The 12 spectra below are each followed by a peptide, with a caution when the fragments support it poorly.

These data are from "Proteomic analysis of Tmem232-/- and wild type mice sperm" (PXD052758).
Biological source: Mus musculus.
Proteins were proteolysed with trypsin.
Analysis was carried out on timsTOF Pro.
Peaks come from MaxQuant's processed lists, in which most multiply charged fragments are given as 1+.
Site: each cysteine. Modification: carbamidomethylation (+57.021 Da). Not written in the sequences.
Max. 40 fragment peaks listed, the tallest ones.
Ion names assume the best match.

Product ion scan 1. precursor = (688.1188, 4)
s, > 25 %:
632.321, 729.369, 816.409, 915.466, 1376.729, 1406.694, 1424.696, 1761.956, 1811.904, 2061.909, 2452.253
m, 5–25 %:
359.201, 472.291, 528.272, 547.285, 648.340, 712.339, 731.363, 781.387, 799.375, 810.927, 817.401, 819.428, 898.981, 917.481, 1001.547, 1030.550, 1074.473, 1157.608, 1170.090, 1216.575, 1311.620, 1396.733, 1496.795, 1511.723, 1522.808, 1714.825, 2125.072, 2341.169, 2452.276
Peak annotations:
| m/z | ion |
|---|---|
| 359.201 | y3 +SPR |
| 472.291 | y4 +L |
| 632.321 | y5 +C |
| 729.369 | y6 +P |
| 816.409 | y7 +S |
| 915.466 | y8 +V |
| 1157.608 | y10 +EL |
| 1714.825 | y15 |
| 1811.904 | y16 +P |
| 1170.090 | y22 2+ |
| 2452.253 | y23 +L |
| 712.339 | y6-NH3 |
| 799.375 | y7-NH3 |
Candidates, best first:
1. LAILGGVEGKPAENDKELVSPCLSPR (very likely, 90%)
Error: -0.7 ppm; Bonds covered: 11 of 25; From protein: Ectonucleoside triphosphate diphosphohydrolase 6 (Entpd6, Q3U0P5); Location: 276-301; Protein's organism: Mus musculus; Stretches of unproven order: L1-I3, G5-K10, A12-K16, E17-L18, S24-R26

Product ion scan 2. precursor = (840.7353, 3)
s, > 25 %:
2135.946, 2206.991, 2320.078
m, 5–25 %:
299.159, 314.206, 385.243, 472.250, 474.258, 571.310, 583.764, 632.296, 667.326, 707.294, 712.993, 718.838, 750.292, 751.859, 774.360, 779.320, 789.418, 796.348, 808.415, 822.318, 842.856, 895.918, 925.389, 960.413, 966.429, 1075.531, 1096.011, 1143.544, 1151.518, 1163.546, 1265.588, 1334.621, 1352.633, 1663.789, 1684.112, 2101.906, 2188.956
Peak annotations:
| m/z | ion |
|---|---|
| 895.918 | y14 2+ |
| 2135.946 | y17 +SEE |
| 2206.991 | y18 +A |
| 2320.078 | y19 +I |
| 314.206 | b3 +SLI |
| 385.243 | b4 +A |
| 2188.956 | y18-H2O |
| 1151.518 | y19-H2O 2+ |
Candidates, best first:
1. SLIASEEEYSTKEDKYEEEIK (toss-up, 60%)

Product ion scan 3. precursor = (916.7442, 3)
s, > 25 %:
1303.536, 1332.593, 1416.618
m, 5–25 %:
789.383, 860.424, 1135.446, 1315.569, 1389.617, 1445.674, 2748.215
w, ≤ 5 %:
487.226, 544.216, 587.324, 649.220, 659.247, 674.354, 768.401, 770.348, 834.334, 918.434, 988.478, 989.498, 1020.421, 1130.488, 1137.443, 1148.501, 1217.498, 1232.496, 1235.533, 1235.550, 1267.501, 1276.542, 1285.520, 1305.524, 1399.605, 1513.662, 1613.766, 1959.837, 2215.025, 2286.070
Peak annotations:
| m/z | ion |
|---|---|
| 587.324 | y5 |
| 674.354 | y6 +S |
| 789.383 | y7 +D |
| 860.424 | y8 +A |
| 988.478 | y9 +Q |
| 1148.501 | y10 +C |
| 1235.550 | y11 +S |
| 1332.593 | y12 +P |
| 1445.674 | y13 +I |
| 1613.766 | y15 +PA |
| 2215.025 | y20 |
| 2286.070 | y21 +A |
| 649.220 | b6 |
| 834.334 | b8 +GK |
| 1020.421 | b9 +W |
| 1135.446 | b10 +D |
| 1232.496 | b11 +P |
| 1303.536 | b12 +A |
| 1416.618 | b13 +I |
| 1513.662 | b14 +P |
| 1959.837 | b18 |
| 1130.488 | y10-H2O |
| 1315.569 | y12-NH3 |
| 1285.520 | b12-H2O |
| 1399.605 | b13-NH3 |
| 2748.215 | precursor |
| 487.226 | internal-DGKW |
| 544.216 | internal-PSCQA |
| 659.247 | internal-PSCQAD |
Candidates, best first:
1. SSCQADGKWDPAIPSCQADSGLQNR (near certain, 99%)
Error: +2.9 ppm; Bonds covered: 16 of 24; From protein: Zona pellucida sperm-binding protein 3 receptor (Zp3r, Q60736); Location: 396-420; Protein's organism: Mus musculus; Stretches of unproven order: S1-Q4, G7-K8, G21-R25

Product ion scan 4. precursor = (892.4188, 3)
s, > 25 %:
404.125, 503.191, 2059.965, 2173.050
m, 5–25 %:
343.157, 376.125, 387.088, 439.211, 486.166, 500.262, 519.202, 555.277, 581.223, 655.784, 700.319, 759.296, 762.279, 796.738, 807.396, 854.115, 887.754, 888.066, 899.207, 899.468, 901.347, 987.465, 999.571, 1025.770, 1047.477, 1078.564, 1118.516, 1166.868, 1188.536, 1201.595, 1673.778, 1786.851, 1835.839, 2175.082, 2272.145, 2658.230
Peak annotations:
| m/z | ion |
|---|---|
| 1047.477 | y8 |
| 1118.516 | y9 +A |
| 1673.778 | y14 |
| 1786.851 | y15 +L |
| 2059.965 | y17 +SW |
| 2173.050 | y18 +L |
| 2272.145 | y19 +V |
| 404.125 | b3 +CNE |
| 503.191 | b4 +V |
| 486.166 | b4-NH3 |
| 376.125 | a3 |
Candidates, best first:
1. CNEVLSWLEANQLAEKDEFDHK (very likely, 90%)
Error: +0.5 ppm; Bonds covered: 7 of 21; Stretches of unproven order: C1-E3, S6-W7, E9-L13, E15-K22

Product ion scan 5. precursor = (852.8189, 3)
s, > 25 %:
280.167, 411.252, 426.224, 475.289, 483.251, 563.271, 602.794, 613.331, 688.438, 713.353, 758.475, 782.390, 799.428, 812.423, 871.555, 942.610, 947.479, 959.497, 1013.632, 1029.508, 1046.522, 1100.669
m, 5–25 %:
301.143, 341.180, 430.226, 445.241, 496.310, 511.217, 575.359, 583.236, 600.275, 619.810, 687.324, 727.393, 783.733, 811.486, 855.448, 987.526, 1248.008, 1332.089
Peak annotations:
| m/z | ion |
|---|---|
| 475.289 | y5 |
| 758.475 | y8 +ALV |
| 871.555 | y9 +L |
| 942.610 | y10 +A |
| 1013.632 | y11 +A |
| 1100.669 | y12 +S |
| 600.275 | b5 |
| 713.353 | b6 +I |
| 812.423 | b7 +V |
| 959.497 | b8 +F |
| 1046.522 | b9 +S |
| 583.236 | b5-NH3 |
| 1029.508 | b9-NH3 |
| 799.428 | b15-NH3 2+ |
| 445.241 | internal-FSPL |
Candidates, best first:
1. NQDKNIVFSPLSISAALALVSLGAK (very likely, 90%)
Error: +1.0 ppm; Bonds covered: 11 of 24; From protein: Serine (or cysteine) peptidase inhibitor, clade A, member 3K (Serpina3k, A0A0R4J0I1); Location: 67-91; Protein's organism: Mus musculus; Stretches of unproven order: N1-N5, P10-I13, A18-V20, S21-K25

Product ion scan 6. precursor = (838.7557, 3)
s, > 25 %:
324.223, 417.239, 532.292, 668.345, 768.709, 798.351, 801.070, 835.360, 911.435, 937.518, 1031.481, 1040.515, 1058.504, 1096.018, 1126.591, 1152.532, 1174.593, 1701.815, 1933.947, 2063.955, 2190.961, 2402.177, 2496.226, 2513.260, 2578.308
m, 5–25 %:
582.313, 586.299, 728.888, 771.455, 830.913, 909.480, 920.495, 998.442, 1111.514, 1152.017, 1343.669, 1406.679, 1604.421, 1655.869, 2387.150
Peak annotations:
| m/z | ion |
|---|---|
| 417.239 | y3 +ELR |
| 668.345 | y5 +HN |
| 937.518 | y8 +VGL |
| 1343.669 | y11 +NEY |
| 728.888 | y12 2+ +I |
| 1031.481 | y17 2+ |
| 1096.018 | y18 2+ +E |
| 768.709 | y19 3+ +L |
| 324.223 | b3 +LPL |
| 582.313 | b5 +EE |
| 911.435 | b8 +DVD |
| 1058.504 | b9 +F |
| 920.495 | y8-NH3 |
| 1701.815 | y14-NH3 |
| 1040.515 | b18-H2O 2+ |
Candidates, best first:
1. LPLEEDVDFINEYVGLHNELR (near certain, 99%)
Error: +0.6 ppm; Bonds covered: 10 of 20; From protein: GLIPR1-like protein 2 (Glipr1l2, Q9CQ35); Location: 42-62; Protein's organism: Mus musculus; Stretches of unproven order: L1-P2, D6-D8, N11-Y13, V14-L16, H17-N18, E19-R21

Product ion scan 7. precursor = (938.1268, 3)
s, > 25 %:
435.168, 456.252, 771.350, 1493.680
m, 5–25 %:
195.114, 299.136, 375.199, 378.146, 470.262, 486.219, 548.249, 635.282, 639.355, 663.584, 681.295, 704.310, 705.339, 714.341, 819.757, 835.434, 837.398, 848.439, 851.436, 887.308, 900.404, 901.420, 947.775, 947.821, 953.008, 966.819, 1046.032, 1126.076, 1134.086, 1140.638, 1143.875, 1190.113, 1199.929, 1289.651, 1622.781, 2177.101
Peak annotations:
| m/z | ion |
|---|---|
| 456.252 | y4 |
| 714.341 | y6 +EE |
| 771.350 | y7 +G |
| 900.404 | y8 +E |
| 486.219 | y9 2+ +A |
| 1493.680 | y15 |
| 953.008 | y19 2+ |
| 1046.032 | y20 2+ +W |
| 378.146 | b3 +[Acetyl]-MFG |
| 435.168 | b4 +G |
| 548.249 | b5 +L |
| 635.282 | b6 +S |
| 704.310 | b7-H2O |
| 375.199 | internal-FGGL |
Candidates, best first:
1. [Acetyl]-MFGGLSSWLGLKPPEGAAAEGEEPPSR (very likely, 90%)
Error: +1.7 ppm; Bonds covered: 12 of 26; From protein: Synapse-associated protein 1 (Syap1, Q9D5V6); Location: 1-27; Protein's organism: Mus musculus; Stretches of unproven order: M1-G3, L9-K12, P13-A18, P24-R27

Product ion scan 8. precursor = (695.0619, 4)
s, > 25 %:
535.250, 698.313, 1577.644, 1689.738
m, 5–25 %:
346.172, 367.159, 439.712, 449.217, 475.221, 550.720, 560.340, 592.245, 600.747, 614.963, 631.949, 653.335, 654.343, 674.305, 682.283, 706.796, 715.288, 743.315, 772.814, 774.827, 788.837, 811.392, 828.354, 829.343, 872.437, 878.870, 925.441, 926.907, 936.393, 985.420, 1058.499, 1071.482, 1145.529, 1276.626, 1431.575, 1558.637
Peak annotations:
| m/z | ion |
|---|---|
| 535.250 | y5 |
| 698.313 | y6 +Y |
| 811.392 | y7 +L |
| 925.441 | y8 +N |
| 715.288 | b11 2+ |
| 788.837 | b12 2+ +F |
| 1689.738 | b13 +L |
| 926.907 | b14 2+ +Y |
| 1071.482 | y9-NH3 |
| 1558.637 | b12-H2O |
Candidates, best first:
1. NEKCHEHYTTEFLYNLYSSEGR (very likely, 90%)
Error: -0.1 ppm; Bonds covered: 7 of 21; From protein: ATP-dependent 6-phosphofructokinase, liver type (Pfkl, P12382); Location: 627-648; Protein's organism: Mus musculus; Stretches of unproven order: N1-E11, S18-R22

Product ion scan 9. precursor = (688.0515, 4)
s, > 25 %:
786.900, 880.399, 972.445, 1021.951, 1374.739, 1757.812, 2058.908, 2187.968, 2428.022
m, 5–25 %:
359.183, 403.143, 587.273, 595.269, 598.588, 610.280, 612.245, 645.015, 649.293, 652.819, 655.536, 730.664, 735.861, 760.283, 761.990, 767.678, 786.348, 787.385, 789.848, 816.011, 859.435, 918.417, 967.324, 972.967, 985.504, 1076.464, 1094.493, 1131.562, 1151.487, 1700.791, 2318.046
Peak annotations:
| m/z | ion |
|---|---|
| 1131.562 | y9 |
| 735.861 | y12 2+ +HMA |
| 1700.791 | y14 +ET |
| 1757.812 | y15 +G |
| 972.445 | y17 2+ +GE |
| 2058.908 | y18 +D |
| 2187.968 | y19 +E |
| 1094.493 | y19 2+ |
| 816.011 | y21 3+ +EE |
| 2428.022 | y21-H2O |
Candidates, best first:
1. GFVEEEDGEGETHMAFSMRPHQTK (very likely, 90%)
Error: -5.1 ppm; Bonds covered: 8 of 23; From protein: Synemin (Synm, Q70IV5); Location: 783-806; Protein's organism: Mus musculus; Stretches of unproven order: G1-V3, G8-E9, E11-T12, H13-A15, F16-K24

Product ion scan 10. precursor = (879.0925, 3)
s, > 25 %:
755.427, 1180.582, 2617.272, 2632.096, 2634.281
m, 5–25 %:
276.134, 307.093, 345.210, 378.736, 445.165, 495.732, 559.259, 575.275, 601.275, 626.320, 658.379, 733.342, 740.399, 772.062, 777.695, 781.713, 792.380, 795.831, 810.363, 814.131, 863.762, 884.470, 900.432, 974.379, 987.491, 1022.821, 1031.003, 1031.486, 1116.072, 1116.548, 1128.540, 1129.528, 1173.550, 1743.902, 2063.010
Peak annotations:
| m/z | ion |
|---|---|
| 345.210 | y3 +PTK |
| 658.379 | y6 +LEA |
| 755.427 | y7 +P |
| 884.470 | y8 +E |
| 1128.540 | y10 +ED |
| 1743.902 | y16 |
| 987.491 | y18 2+ +DD |
| 1031.003 | y19 2+ +S |
| 1116.072 | y21 2+ +GL |
| 1180.582 | y22 2+ +E |
| 276.134 | b2 +QF |
| 575.275 | b5 +EGL |
| 445.165 | b4-NH3 |
| 1173.550 | b11-NH3 |
Candidates, best first:
1. QFEGLSDDKLGFGLEDEPLEAPTK (very likely, 90%)
Error: -5.5 ppm; Bonds covered: 10 of 23; From protein: Erlin-2 (Erlin2, Q8BFZ9); Location: 315-338; Protein's organism: Mus musculus; Stretches of unproven order: Q1-F2, G4-L5, K9-L14, E15-D16, L19-A21, P22-K24

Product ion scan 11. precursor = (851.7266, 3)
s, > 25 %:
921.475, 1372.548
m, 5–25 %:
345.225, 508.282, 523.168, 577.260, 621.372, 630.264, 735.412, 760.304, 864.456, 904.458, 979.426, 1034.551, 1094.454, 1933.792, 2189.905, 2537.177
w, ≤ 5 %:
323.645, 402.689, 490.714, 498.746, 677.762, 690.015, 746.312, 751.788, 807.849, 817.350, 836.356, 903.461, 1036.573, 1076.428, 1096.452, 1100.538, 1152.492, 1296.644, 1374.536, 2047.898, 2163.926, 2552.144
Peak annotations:
| m/z | ion |
|---|---|
| 345.225 | y3 +LGR |
| 508.282 | y4 +Y |
| 621.372 | y5 +I |
| 735.412 | y6 +N |
| 864.456 | y7 +E |
| 921.475 | y8 +G |
| 1034.551 | y9 +I |
| 1296.644 | y11 +DF |
| 979.426 | b7 |
| 1094.454 | b8 +D |
| 1372.548 | b10 +YD |
| 760.304 | b11 2+ +F |
| 903.461 | y8-H2O |
| 904.458 | y8-NH3 |
| 1076.428 | b8-H2O |
| 677.762 | b10-H2O 2+ |
| 751.788 | b11-NH3 2+ |
| 807.849 | b12-H2O 2+ |
| 836.356 | b13-H2O 2+ |
| 1096.452 | b17-NH3 2+ |
| 523.168 | internal-EDYD |
Candidates, best first:
1. QRYECLEDYDFIGENIYLGR (near certain, 99%)
Error: -2.4 ppm; Bonds covered: 11 of 19; From protein: GLIPR1-like protein 1 (Glipr1l1, Q9DAG6); Location: 93-112; Protein's organism: Mus musculus; Stretches of unproven order: Q1-E7, L18-R20

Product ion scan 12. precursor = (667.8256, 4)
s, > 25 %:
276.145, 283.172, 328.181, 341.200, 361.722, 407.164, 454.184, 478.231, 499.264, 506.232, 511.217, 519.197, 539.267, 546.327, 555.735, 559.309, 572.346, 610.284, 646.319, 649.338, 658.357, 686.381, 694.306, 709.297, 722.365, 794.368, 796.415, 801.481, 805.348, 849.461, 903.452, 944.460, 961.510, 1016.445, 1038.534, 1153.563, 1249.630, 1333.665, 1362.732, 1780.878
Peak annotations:
| m/z | ion |
|---|---|
| 649.338 | y5 |
| 1038.534 | y8 +FLE |
| 1153.563 | y9 +D |
| 694.306 | b6 |
| 1249.630 | y10-NH3 |
Candidates, best first:
1. TWPDHGVPSDPGGVLDFLEEVHHK (toss-up, 60%)